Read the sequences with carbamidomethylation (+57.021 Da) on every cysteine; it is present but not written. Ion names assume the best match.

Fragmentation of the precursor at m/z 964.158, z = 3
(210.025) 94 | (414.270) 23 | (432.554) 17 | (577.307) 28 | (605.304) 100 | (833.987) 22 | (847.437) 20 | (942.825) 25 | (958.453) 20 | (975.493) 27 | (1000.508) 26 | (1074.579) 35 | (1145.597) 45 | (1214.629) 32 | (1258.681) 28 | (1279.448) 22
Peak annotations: none
What it could be: no peptide assigned

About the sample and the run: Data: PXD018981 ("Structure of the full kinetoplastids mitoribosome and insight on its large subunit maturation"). The study's record names Leishmania tarentolae and Trypanosoma cruzi cruzi. Acquired on Q Exactive.